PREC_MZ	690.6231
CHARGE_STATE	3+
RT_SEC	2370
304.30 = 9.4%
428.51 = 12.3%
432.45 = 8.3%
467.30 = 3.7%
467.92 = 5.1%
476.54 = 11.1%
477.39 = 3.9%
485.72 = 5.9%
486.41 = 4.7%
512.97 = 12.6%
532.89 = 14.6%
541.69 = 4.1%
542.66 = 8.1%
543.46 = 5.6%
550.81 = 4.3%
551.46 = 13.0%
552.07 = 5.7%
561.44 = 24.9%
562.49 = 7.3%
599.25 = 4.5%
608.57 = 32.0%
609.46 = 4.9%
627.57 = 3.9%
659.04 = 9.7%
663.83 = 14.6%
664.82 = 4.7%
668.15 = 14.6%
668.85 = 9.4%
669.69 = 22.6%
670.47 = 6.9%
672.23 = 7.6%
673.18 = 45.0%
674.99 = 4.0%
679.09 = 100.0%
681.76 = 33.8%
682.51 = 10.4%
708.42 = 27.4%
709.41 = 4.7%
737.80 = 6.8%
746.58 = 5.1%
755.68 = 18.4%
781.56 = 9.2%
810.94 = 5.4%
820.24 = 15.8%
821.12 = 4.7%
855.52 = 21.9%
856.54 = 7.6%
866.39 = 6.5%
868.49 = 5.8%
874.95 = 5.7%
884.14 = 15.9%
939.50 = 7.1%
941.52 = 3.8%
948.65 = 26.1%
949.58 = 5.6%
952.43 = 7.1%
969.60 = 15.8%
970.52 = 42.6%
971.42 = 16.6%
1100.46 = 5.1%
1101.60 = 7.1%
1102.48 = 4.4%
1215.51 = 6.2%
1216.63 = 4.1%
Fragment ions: 304.30 (y2), 432.45 (y3), 561.44 (y4), 708.42 (y5), 855.52 (y6), 428.51 (y6 2+), 970.52 (y7), 1101.60 (y8), 781.56 (b8), 868.49 (b9), 969.60 (b10), 1100.46 (b11), 1215.51 (b12), 608.57 (b12 2+), 681.76 (b13 2+), 755.68 (b14 2+), 820.24 (b15 2+), 884.14 (b16 2+), 948.65 (b17 2+), 476.54 (b10-H2O 2+), 673.18 (b13-H2O 2+), 810.94 (b15-H2O 2+), 874.95 (b16-H2O 2+), 939.50 (b17-H2O 2+), 562.49 (y4 iso1), 856.54 (y6 iso1), 971.42 (y7 iso1), 1102.48 (y8 iso1), 1216.63 (b12 iso1)
Candidate: IGETHDGASTMDFM[+15.9949]EQER
Conf.: confident, 99%
Other candidates: none
Elemental formula: C83H128N24O34S2
Theoretical neutral mass: 2068.8466 Da
Error: +0.4 ppm
Precursor neutral mass: 2068.847 Da

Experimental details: The sample was digested using trypsin. Fragmentation method: CID. Fragment tolerance: 0.5 m/z.